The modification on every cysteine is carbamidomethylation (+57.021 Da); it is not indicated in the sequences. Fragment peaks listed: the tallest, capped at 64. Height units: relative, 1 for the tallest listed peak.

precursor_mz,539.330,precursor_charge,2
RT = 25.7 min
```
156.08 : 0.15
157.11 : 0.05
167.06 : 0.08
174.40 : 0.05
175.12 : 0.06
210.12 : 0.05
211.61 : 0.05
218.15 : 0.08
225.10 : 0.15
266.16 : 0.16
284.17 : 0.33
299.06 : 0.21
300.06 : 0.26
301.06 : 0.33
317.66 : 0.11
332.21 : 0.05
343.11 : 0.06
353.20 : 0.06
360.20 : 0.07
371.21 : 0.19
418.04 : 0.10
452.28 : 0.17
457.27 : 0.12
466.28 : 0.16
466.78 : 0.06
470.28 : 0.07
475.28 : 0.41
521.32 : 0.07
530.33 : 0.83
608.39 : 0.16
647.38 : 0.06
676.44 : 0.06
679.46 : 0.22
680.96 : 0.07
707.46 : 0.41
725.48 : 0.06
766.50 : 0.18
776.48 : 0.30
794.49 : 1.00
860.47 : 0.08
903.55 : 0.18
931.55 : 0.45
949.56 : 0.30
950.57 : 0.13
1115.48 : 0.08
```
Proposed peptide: RPQIIVSHK
Confidence: very strong, 99%
Mods: none; Elemental formula: C48H84N16O12; Monoisotopic mass: 1076.6455 Da; Species: Aquifex aeolicus; Precursor neutral mass: 1076.645 Da
Ions assigned: 225.10: internal SH, 266.16: y2-H2O, 284.17: y2, 353.20: y3-H2O, 371.21: y3, 452.28: y8-H2O++, 457.27: b8-H2O++, 466.28: b8++, 470.28: y4, 530.33: parent-H2O++, 608.39: b5, 679.46: a6, 707.46: b6, 766.50: a7, 776.48: b7-H2O, 794.49: b7, 903.55: y8-H2O, 931.55: b8

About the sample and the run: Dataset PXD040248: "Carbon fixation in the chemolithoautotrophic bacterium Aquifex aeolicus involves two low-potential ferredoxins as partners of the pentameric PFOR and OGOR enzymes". Material from Aquifex aeolicus was analysed. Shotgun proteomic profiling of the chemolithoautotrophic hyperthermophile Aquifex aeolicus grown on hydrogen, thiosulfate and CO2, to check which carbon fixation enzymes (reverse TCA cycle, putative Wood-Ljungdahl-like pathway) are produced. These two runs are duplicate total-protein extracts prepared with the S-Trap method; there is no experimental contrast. Sample conditions: strain: VF5; material: cells; medium: SME mineral medium with thiosulfate under H2/CO2; time: late exponential phase; extract: total protein extract (5% SDS), S-Trap digestion. Digested with trypsin. Acquisition details: instrument Q Exactive, fragmentation HCD.